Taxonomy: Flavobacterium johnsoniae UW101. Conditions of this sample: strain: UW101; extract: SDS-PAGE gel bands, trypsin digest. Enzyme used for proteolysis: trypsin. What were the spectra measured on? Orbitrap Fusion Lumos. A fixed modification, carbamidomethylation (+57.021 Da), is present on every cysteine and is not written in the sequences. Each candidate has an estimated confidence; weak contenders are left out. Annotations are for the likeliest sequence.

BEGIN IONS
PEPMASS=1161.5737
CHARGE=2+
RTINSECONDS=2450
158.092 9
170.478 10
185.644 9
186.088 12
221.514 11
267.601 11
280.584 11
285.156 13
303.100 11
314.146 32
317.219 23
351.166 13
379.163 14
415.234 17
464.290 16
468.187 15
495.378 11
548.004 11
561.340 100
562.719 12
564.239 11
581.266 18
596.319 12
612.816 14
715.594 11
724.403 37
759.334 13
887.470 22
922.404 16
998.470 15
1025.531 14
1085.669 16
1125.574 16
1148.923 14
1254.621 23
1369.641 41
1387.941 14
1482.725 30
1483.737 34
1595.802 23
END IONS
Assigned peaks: y3 +GLK = 317.219, y4 +F = 464.290, y5 +P = 561.340, y6 +Y = 724.403, y7 +Y = 887.470, y9 +TH = 1125.574, y10 +E = 1254.621, y11 +D = 1369.641, y12 +I = 1482.725, y13 +I = 1595.802, b2 +NA = 186.088, b3 +Q = 314.146, b5-17 = 468.187, b6-17 = 581.266, a2 = 158.092, internal NGL = 285.156, internal PFGL = 415.234, y12+i = 1483.737
Top hit: NAQNGLEIIDETHYYPFGLK 99%
Monoisotopic mass: 2321.1328 Da | Mass error: +0.0 ppm | Share of listed intensity explained: 64% | Bond coverage: 12 of 19 | Stretches of unproven order: N1-A2, N4-E7, T12-H13, G18-K20